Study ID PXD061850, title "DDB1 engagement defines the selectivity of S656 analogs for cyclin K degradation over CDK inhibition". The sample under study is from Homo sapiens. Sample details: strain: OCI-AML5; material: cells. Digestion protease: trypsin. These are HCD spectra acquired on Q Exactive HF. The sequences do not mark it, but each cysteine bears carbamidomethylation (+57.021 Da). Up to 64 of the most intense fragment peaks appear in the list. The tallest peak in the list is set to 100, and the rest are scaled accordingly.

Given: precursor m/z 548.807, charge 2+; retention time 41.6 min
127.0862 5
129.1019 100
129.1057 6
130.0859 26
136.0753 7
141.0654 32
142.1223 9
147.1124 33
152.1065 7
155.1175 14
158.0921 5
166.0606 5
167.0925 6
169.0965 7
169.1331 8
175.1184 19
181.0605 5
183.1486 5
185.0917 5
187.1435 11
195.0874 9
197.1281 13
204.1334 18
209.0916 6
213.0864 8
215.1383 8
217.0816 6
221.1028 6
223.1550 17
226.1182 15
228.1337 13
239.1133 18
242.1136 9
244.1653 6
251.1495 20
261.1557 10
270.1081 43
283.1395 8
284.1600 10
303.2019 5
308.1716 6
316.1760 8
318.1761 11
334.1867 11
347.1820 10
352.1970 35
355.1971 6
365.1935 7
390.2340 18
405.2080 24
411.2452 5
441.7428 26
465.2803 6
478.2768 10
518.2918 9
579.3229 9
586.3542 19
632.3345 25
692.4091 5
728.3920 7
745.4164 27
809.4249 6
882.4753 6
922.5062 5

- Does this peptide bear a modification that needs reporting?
  No modifications to list.

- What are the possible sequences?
  LTHLNLSGNK - confident

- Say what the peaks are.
  129.1019 y1-18, 130.0859 y1-17, 147.1124 y1, 187.1435 a2, 197.1281 b2-18, 215.1383 b2, 261.1557 y2, 318.1761 y3, 334.1867 b3-18, 352.1970 b3, 365.1935 internal HLN, 405.2080 y4, 441.7428 y8^2, 465.2803 b4, 478.2768 internal HLNL, 518.2918 y5, 579.3229 b5, 632.3345 y6, 692.4091 b6, 728.3920 y7-17, 745.4164 y7, 882.4753 y8